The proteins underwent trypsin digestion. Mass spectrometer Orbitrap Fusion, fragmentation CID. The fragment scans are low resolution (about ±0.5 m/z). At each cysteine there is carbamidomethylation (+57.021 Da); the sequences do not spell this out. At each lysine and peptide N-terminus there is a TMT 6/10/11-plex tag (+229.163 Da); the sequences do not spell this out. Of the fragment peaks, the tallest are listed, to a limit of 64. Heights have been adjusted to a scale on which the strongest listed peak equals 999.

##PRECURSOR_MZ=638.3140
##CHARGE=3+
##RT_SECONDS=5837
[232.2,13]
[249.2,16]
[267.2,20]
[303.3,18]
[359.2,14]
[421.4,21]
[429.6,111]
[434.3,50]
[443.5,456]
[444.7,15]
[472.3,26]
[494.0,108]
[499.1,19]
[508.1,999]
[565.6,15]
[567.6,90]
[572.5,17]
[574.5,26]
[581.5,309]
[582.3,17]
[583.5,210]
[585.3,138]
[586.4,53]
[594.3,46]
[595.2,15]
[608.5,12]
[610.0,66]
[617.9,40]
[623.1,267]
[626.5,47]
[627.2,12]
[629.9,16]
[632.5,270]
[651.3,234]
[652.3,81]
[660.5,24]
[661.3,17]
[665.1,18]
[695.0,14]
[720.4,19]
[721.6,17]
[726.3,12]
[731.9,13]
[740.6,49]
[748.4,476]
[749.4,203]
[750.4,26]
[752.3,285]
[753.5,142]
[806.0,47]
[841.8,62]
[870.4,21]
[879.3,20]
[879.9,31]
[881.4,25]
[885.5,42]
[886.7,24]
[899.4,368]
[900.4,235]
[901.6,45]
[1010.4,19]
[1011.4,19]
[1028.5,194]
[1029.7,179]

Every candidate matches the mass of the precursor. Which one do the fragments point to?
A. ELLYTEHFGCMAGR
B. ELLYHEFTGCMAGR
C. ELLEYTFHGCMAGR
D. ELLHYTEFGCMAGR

Candidate B, ELLYHEFTGCMAGR. Ion types: b and y; matched: 17 for A, 24 for B, 15 for C and 19 for D.

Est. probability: 99%
Fragment ions:
mz,ion
434.3,y4
443.5,b5++
472.3,b2
508.1,b6++
581.5,b7++
583.5,y10++
585.3,b3
586.4,b3 iso1
594.3,y5
595.2,y5 iso1
623.1,b8-H2O++
651.3,y6
652.3,y6 iso1
660.5,b9++
740.6,b10++
748.4,b4
749.4,b4 iso1
752.3,y7
806.0,b11++
881.4,y8-H2O
885.5,b5
886.7,b5 iso1
899.4,y8
900.4,y8 iso1
1028.5,y9